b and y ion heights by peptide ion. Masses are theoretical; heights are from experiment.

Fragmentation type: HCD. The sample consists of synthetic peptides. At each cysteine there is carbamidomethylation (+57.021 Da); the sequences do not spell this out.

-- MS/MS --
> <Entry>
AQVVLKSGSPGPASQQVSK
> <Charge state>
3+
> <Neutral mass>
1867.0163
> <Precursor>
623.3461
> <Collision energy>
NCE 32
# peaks
147.11 : 15 y1
200.10 : 100 b2
234.14 : 17 y2
299.17 : 32 b3
398.24 : 15 b4
422.73 : 39 y8++
461.27 : 11 y4
499.77 : 31 y10++
615.31 : 13 y13++
676.36 : 24 y6
679.36 : 16 y14++
735.90 : 40 y15++
785.43 : 36 y16++
834.97 : 58 y17++
844.45 : 21 y8
901.47 : 34 y9
998.53 : 35 y10
1142.58 : 11 y12
1229.61 : 23 y13

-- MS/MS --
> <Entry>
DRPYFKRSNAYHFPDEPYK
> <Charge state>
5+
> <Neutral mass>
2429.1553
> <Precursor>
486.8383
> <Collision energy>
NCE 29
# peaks
147.11 : 30 y1
204.12 : 6 y3++
272.14 : 6 b2
310.18 : 10 y2
369.19 : 2 b3
374.68 : 64 y6++
407.23 : 38 y3
448.21 : 10 y7++
466.90 : 3 b11+++
482.26 : 7 b7++
512.59 : 100 b12+++
532.25 : 10 b4
536.27 : 12 y4
561.61 : 23 b13+++
584.62 : 8 y14+++
593.96 : 3 b14+++
618.32 : 6 b10++
632.30 : 39 b15+++
633.64 : 5 y15+++
651.30 : 16 y5
675.32 : 46 b16+++
699.85 : 61 b11++
707.67 : 6 b17+++
748.35 : 52 y6
768.38 : 28 b12++
841.91 : 11 b13++

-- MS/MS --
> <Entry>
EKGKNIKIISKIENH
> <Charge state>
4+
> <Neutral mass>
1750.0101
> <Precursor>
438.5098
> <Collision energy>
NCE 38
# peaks
156.08 : 100 y1
214.12 : 2 y5+++
256.63 : 5 y4++
258.14 : 1 b2
270.12 : 40 y2
320.67 : 5 y5++
364.19 : 8 y6++
399.16 : 47 y3
420.73 : 8 y7++
443.26 : 3 b4
456.29 : 2 b8++
477.27 : 7 y8++
479.62 : 2 y12+++
498.63 : 5 y13+++
512.25 : 41 y4
640.34 : 8 y5
654.89 : 4 y11++
670.39 : 3 b6
727.37 : 24 y6
747.44 : 2 y13++
798.48 : 2 b14++
798.48 : 2 b7
840.46 : 10 y7
911.57 : 2 b8
953.54 : 3 y8
1024.65 : 2 b9

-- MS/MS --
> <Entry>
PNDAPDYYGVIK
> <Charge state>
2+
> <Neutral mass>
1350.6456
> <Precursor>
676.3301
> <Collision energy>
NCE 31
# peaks
147.11 : 27 y1
212.10 : 52 b2
260.20 : 19 y2
327.13 : 100 b3
359.27 : 4 y3
398.17 : 57 b4
416.29 : 19 y4
477.75 : 12 y8++
495.22 : 3 b5
579.35 : 12 y5
610.25 : 7 b6
742.41 : 21 y6
773.31 : 3 b7
857.44 : 10 y7
954.49 : 98 y8
993.39 : 3 b9
1025.53 : 23 y9
1140.56 : 28 y10
1254.60 : 22 y11

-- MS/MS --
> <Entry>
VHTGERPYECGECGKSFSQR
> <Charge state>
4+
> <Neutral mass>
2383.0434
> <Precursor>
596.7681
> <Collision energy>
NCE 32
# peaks
175.12 : 5 y1
237.13 : 42 b2
303.18 : 1 y2
338.18 : 6 b3
376.71 : 2 y6++
390.21 : 4 y3
405.22 : 3 y7++
485.23 : 11 y8++
537.28 : 8 y4
578.26 : 2 y10++
624.31 : 32 y5
658.28 : 4 y11++
682.96 : 18 y17+++
708.30 : 4 b12++
716.65 : 100 y18+++
752.40 : 2 y6
762.33 : 7 y19+++
809.43 : 6 y7
816.83 : 2 b14++
852.86 : 2 y14++
969.46 : 6 y8

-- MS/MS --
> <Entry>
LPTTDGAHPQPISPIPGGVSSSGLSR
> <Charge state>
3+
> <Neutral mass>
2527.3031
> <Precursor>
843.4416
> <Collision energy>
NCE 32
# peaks
175.12 : 2 y1
211.14 : 11 b2
262.15 : 1 y2
312.19 : 1 b3
397.20 : 1 b8++
432.26 : 1 y4
502.26 : 57 y11++
509.75 : 14 b10++
519.29 : 3 y5
528.27 : 1 b5
558.28 : 6 b11++
585.29 : 1 b6
606.32 : 6 y6
607.33 : 2 y13++
614.82 : 3 b12++
656.33 : 1 b7
658.34 : 5 b13++
693.35 : 23 y7
706.86 : 9 b14++
755.91 : 2 y16++
763.40 : 2 b15++
792.42 : 3 y8
793.38 : 14 b8
811.93 : 1 b16++
849.44 : 9 y9
868.47 : 1 y18++
868.95 : 1 b18++
890.44 : 1 b9
906.46 : 19 y10
937.00 : 1 y19++
1001.03 : 1 y21++
1003.52 : 100 y11
1005.52 : 9 b21++
1018.50 : 15 b10
1058.54 : 1 y22++
1109.07 : 1 y23++
1115.55 : 3 b11
1116.60 : 4 y12
1159.59 : 5 y24++
1208.12 : 2 y25++
1213.65 : 13 y13
1228.63 : 5 b12
1300.69 : 9 y14
1315.66 : 6 b13
1412.72 : 2 b14
1510.82 : 4 y16
1525.80 : 9 b15
1735.93 : 1 y18

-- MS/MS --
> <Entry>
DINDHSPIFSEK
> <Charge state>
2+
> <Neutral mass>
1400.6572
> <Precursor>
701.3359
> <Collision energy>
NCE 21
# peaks
147.11 : 17 y1
229.12 : 15 b2
276.16 : 9 y2
343.16 : 7 b3
363.19 : 23 y3
458.19 : 17 b4
472.75 : 19 y8++
510.26 : 18 y4
530.26 : 11 y9++
563.76 : 4 b10++
587.28 : 100 y10++
595.25 : 30 b5
643.82 : 73 y11++
682.28 : 33 b6
720.39 : 36 y6
807.42 : 38 y7
892.42 : 16 b8
944.48 : 23 y8
1039.48 : 18 b9
1059.51 : 12 y9
1126.52 : 6 b10
1173.55 : 10 y10
1255.56 : 14 b11

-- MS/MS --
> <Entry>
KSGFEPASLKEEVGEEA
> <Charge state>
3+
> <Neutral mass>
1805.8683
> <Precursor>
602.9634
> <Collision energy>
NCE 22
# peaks
216.13 : 1 b2
219.10 : 15 y2
275.14 : 1 b5++
323.66 : 4 b6++
348.14 : 1 y3
359.18 : 3 b7++
402.70 : 2 b8++
405.16 : 4 y4
420.22 : 2 b4
459.24 : 1 b9++
504.23 : 2 y5
523.29 : 1 b10++
545.77 : 1 y10++
549.27 : 16 b5
587.81 : 2 b11++
629.81 : 1 y12++
646.32 : 1 b6
652.33 : 13 b12++
701.86 : 47 b13++
717.36 : 6 b7
730.38 : 25 b14++
762.32 : 1 y7
794.90 : 100 b15++
804.39 : 4 b8
859.42 : 43 b16++
890.41 : 2 y8
917.47 : 7 b9
1003.49 : 1 y9
1045.57 : 1 b10
1090.53 : 1 y10
1174.61 : 1 b11